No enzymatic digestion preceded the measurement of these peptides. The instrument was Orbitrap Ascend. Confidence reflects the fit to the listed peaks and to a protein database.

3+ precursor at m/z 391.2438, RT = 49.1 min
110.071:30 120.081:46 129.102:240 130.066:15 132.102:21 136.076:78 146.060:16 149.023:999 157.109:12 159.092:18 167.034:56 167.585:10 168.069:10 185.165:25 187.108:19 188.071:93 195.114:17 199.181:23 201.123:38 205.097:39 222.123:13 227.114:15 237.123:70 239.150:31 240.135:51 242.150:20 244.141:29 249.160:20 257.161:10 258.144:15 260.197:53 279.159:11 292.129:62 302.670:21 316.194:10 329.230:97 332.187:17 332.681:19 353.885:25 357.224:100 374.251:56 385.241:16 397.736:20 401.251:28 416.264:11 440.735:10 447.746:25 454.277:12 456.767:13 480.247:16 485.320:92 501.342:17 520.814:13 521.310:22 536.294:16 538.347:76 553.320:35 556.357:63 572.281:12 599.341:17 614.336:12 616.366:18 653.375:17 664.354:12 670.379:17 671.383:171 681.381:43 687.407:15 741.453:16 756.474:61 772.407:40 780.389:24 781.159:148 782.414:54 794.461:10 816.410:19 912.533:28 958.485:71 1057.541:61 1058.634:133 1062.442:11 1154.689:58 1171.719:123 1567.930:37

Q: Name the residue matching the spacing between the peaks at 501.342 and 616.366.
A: With a residue mass of 115.027, aspartate (D) matches the gap of 115.024.

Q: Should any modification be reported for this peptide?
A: Modifications to report: none.

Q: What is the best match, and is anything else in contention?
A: RSLKADLQKL
How sure: 99%

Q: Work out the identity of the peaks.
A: 132.102 is y1, 260.197 is y2, 501.342 is y4, 616.366 is y5, 687.407 is y6, 244.141 is b2, 357.224 is b3, 485.320 is b4, 556.357 is b5, 671.383 is b6, 912.533 is b8, 456.767 is b8(2+), 520.814 is b9(2+), 599.341 is y5-NH3, 670.379 is y6-NH3, 227.114 is b2-NH3, 538.347 is b5-H2O, 653.375 is b6-H2O, 329.230 is a3, 385.241 is p-H2O(3+), 1171.719 is p
Apparently also in the isolation window: TYLIQHQRI/3 at m/z 391.22, with 416.264 is y3, 553.320 is y4, 681.381 is y5, 794.461 is y6